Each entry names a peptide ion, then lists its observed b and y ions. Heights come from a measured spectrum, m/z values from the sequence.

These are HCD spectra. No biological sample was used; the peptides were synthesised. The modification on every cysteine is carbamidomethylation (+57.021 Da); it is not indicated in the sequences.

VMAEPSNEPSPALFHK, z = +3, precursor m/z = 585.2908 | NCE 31
147.1128; 14 [y1]
231.1162; 44 [b2]
284.1717; 14 [y2]
302.1533; 17 [b3]
356.7107; 19 [y6 2+]
400.2267; 3 [y7 2+]
431.1959; 10 [b4]
431.2401; 9 [y3]
448.7531; 22 [y8 2+]
544.3242; 5 [y4]
570.2958; 3 [y10 2+]
613.8118; 5 [y11 2+]
615.3613; 4 [y5]
662.3383; 100 [y12 2+]
712.4141; 38 [y6]
726.8595; 6 [y13 2+]
729.3236; 7 [b7]
762.3781; 13 [y14 2+]
799.4461; 13 [y7]
827.8983; 8 [y15 2+]
858.3662; 7 [b8]
896.4988; 73 [y8]
1025.5415; 4 [y9]
1139.5844; 4 [y10]
1226.6165; 4 [y11]
1323.6692; 5 [y12]

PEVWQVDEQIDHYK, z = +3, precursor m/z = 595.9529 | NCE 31
147.1128; 23 [y1]
224.1212; 5 [y3 2+]
227.1026; 100 [b2]
310.1761; 31 [y2]
326.1711; 76 [b3]
338.1767; 8 [y5 2+]
402.2060; 7 [y6 2+]
447.2350; 45 [y3]
466.7273; 12 [y7 2+]
512.2504; 36 [b4]
524.2407; 18 [y8 2+]
562.2620; 62 [y4]
573.7749; 9 [y9 2+]
637.8042; 11 [y10 2+]
640.3090; 97 [b5]
675.3461; 66 [y5]
730.8439; 32 [y11 2+]
738.8413; 2 [b12 2+]
739.3774; 25 [b6]
780.3781; 26 [y12 2+]
803.4046; 36 [y6]
820.3730; 2 [b13 2+]
844.8994; 10 [y13 2+]
854.4043; 26 [b7]
932.4472; 42 [y7]
983.4469; 8 [b8]
1047.4741; 84 [y8]
1111.5055; 7 [b9]
1146.5426; 42 [y9]
1274.6012; 10 [y10]

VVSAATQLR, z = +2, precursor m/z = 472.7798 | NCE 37
175.1190; 13 [y1]
199.1441; 16 [b2]
259.1583; 1 [y4 2+]
286.1761; 2 [b3]
288.2030; 3 [y2]
357.2133; 1 [b4]
416.2616; 5 [y3]
428.2504; 1 [b5]
517.3093; 11 [y4]
588.3464; 18 [y5]
659.3835; 13 [y6]
746.4155; 100 [y7]
845.4839; 8 [y8]

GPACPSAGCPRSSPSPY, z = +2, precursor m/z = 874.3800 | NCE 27
155.0815; 10 [b2]
182.0812; 3 [y1]
226.1186; 25 [b3]
279.1339; 36 [y2]
366.1660; 2 [y3]
386.1493; 58 [b4]
463.2187; 6 [y4]
483.2020; 4 [b5]
550.2507; 2 [y5]
570.2341; 3 [b6]
641.2712; 8 [b7]
643.2742; 1 [b13 2+]
681.8090; 29 [y13 2+]
691.8006; 2 [b14 2+]
698.2927; 2 [b8]
735.3167; 12 [b15 2+]
761.8243; 31 [y14 2+]
797.3428; 1 [y15 2+]
845.8693; 5 [y16 2+]
858.3233; 5 [b9]
890.4366; 19 [y8]
1050.4673; 7 [y9]
1107.4888; 26 [y10]
1111.4772; 1 [b11]
1178.5259; 10 [y11]
1198.5092; 1 [b12]
1265.5579; 10 [y12]
1285.5413; 5 [b13]
1362.6107; 100 [y13]
1469.6260; 7 [b15]
1522.6414; 4 [y14]
1593.6785; 4 [y15]

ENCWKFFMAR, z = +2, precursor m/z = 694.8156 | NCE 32
175.1190; 26 [y1]
244.0928; 12 [b2]
246.1561; 10 [y2]
377.1966; 17 [y3]
404.1234; 22 [b3]
524.2650; 38 [y4]
573.2728; 27 [y8 2+]
630.2943; 21 [y9 2+]
671.3334; 100 [y5]
799.4283; 62 [y6]
865.3661; 6 [b6]
985.5076; 47 [y7]
1145.5383; 11 [y8]

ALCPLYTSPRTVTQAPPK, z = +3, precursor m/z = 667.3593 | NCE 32
147.1128; 7 [y1]
171.1128; 1 [y3 2+]
185.1284; 16 [b2]
244.1656; 17 [y2]
341.2183; 86 [y3]
345.1591; 21 [b3]
412.2554; 7 [y4]
547.8195; 3 [y10 2+]
591.3355; 5 [y11 2+]
641.3617; 2 [y6]
641.8593; 16 [y12 2+]
723.3910; 28 [y13 2+]
779.9330; 18 [y14 2+]
828.4594; 100 [y15 2+]
908.4747; 23 [y16 2+]
1094.6317; 3 [y10]
1181.6637; 2 [y11]
1282.7114; 4 [y12]
1445.7747; 2 [y13]
1558.8588; 1 [y14]

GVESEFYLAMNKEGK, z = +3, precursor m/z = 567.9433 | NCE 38
147.1128; 17 [y1]
157.0972; 81 [b2]
204.1343; 31 [y2]
286.1397; 7 [b3]
333.1768; 24 [y3]
353.6812; 4 [y6 2+]
389.1998; 9 [y7 2+]
445.7419; 11 [y8 2+]
461.2718; 31 [y4]
575.3148; 40 [y5]
600.8077; 8 [y10 2+]
649.2828; 3 [b6]
706.3552; 52 [y6]
708.8450; 2 [y12 2+]
777.3923; 100 [y7]
890.4764; 58 [y8]
925.4302; 2 [b8]
1053.5398; 31 [y9]
1200.6082; 9 [y10]

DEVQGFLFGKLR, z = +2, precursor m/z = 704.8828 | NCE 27
175.1190; 14 [y1]
245.0768; 100 [b2]
288.2030; 12 [y2]
344.1452; 41 [b3]
367.2396; 1 [y6 2+]
416.2980; 3 [y3]
440.7738; 1 [y7 2+]
469.2845; 8 [y8 2+]
472.2038; 9 [b4]
473.3195; 27 [y4]
529.2253; 11 [b5]
533.3138; 56 [y9 2+]
582.8480; 71 [y10 2+]
620.3879; 36 [y5]
647.3693; 22 [y11 2+]
676.2937; 9 [b6]
733.4719; 38 [y6]
789.3777; 5 [b7]
880.5403; 18 [y7]
937.5618; 81 [y8]
993.4677; 1 [b9]
1065.6204; 43 [y9]
1164.6888; 6 [y10]
1234.6466; 2 [b11]

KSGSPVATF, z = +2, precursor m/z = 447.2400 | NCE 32
166.0863; 100 [y1]
229.1239; 3 [b5 2+]
267.1339; 51 [y2]
314.1767; 3 [b7 2+]
360.1878; 13 [b4]
457.2405; 12 [b5]
556.3090; 40 [b6]
627.3461; 61 [b7]
728.3937; 20 [b8]

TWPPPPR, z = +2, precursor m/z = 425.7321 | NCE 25
175.1190; 1 [y1]
233.6423; 9 [y4 2+]
272.1717; 1 [y2]
282.1686; 100 [y5 2+]
288.1343; 17 [b2]
369.2245; 7 [y3]
375.2083; 1 [y6 2+]
466.2773; 15 [y4]
563.3300; 66 [y5]

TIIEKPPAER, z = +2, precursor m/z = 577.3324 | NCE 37
175.1190; 95 [y1]
215.1390; 42 [b2]
285.1557; 10 [y5 2+]
472.2514; 10 [y4]
569.3042; 100 [y5]
697.3992; 35 [y6]
826.4418; 42 [y7]
939.5258; 52 [y8]

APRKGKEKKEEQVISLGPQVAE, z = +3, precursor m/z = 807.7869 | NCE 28
148.0604; 14 [y1]
219.0975; 22 [y2]
318.1660; 5 [y3]
448.2773; 2 [b8 2+]
512.3247; 3 [b9 2+]
543.2773; 7 [y5]
576.8460; 2 [b10 2+]
600.2988; 6 [y6]
638.4097; 2 [b6]
641.3673; 4 [b11 2+]
705.3966; 8 [b12 2+]
713.3828; 2 [y7]
754.9308; 23 [b13 2+]
767.4523; 3 [b7]
800.4149; 4 [y8]
811.4728; 55 [b14 2+]
854.9888; 26 [b15 2+]
895.5472; 2 [b8]
911.5309; 65 [b16 2+]
940.0416; 100 [b17 2+]
988.5680; 3 [b18 2+]
1052.5973; 66 [b19 2+]
1102.1315; 18 [b20 2+]
1137.6500; 2 [b21 2+]